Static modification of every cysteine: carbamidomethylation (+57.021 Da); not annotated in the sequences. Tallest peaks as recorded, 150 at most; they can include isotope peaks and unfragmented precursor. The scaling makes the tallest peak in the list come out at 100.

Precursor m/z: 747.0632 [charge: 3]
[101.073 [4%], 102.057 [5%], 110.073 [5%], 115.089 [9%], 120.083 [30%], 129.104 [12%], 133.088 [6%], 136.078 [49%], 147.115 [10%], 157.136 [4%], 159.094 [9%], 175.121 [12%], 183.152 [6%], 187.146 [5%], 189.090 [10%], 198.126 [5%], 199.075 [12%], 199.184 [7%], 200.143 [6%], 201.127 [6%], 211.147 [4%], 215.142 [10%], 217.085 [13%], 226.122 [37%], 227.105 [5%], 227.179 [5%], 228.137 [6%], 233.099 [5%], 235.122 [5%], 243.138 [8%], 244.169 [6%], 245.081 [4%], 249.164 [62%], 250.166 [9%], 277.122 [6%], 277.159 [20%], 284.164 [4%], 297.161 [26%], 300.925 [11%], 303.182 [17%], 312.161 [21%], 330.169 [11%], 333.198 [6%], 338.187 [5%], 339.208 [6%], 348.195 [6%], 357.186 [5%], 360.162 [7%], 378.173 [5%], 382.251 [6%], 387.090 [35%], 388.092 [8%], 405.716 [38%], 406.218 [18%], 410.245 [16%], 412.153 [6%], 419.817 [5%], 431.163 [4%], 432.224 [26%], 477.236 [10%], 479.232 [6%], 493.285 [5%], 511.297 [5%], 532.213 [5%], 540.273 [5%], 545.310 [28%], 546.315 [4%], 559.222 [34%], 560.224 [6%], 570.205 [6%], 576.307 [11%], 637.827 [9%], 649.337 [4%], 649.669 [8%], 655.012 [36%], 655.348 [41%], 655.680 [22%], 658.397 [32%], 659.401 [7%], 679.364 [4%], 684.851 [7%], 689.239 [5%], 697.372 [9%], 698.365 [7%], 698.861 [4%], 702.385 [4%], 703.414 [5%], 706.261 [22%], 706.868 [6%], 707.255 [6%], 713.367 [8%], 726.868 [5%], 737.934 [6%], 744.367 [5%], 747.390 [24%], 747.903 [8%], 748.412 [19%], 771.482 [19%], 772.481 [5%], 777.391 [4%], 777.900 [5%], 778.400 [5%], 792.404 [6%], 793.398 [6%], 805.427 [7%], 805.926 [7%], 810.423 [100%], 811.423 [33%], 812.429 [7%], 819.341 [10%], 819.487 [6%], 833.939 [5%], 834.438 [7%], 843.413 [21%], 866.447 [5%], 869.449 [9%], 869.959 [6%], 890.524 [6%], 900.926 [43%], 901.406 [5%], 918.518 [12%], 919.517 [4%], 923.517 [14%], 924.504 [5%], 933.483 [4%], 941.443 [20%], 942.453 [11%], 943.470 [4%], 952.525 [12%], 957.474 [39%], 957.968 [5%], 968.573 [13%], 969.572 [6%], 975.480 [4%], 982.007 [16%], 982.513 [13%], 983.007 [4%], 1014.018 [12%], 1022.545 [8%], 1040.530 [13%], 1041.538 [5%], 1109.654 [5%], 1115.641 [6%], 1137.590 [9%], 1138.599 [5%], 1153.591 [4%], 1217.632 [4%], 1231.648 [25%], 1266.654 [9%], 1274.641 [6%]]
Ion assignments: y1 (147.115) | y3 (348.195) | y4 (477.236) | y5 (576.307) | y6 (713.367) | y6^2 (357.186) | y7 (810.423) | y7^2 (405.716) | y8 (923.517) | y10 (1137.590) | y11 (1266.654) | y12^2 (726.868) | y13^2 (777.391) | y14^2 (833.939) | y15^2 (869.449) | y16^2 (933.483) | y17^2 (982.007) | y17^3 (655.012) | b2 (277.159) | y1-H2O (129.104) | y7-H2O (792.404) | y7-NH3 (793.398) | a2 (249.164) | internal-PQA (297.161) | internal-LPQ (339.208) | internal-LPQA (410.245) | internal-WED (431.163) | internal-PQALT (511.297) | internal-TWED (532.213) | internal-PQALTW (697.372) | immonium Q (101.073) | immonium E (102.057) | immonium H (110.073) | immonium Y (136.078) | immonium W (159.094) | a2 iso1 (250.166) | y7^2 iso1 (406.218) | y17^3 iso1 (655.348) | y17^3 iso2 (655.680) | y13^2 iso1 (777.900) | y13^2 iso2 (778.400) | y7 iso1 (811.423) | y7 iso2 (812.429) | y14^2 iso1 (834.438) | y17^2 iso1 (982.513) | y17^2 iso2 (983.007) | y10 iso1 (1138.599)
Putative peptide: YLPQALTWEDVIPHVENSK
Confidence in the match: very high, 99%
Molecular formula: C103H155N25O31
Matched intensity: 40%
Backbone bonds with an ion: 15 of 18

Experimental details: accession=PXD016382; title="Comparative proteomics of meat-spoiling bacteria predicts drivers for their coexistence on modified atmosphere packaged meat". Recorded for this sample: material: bacterial cells; medium: meat simulation medium; time: exponential growth phase. Protease: trypsin. Measured on Q Exactive HF-X (HCD).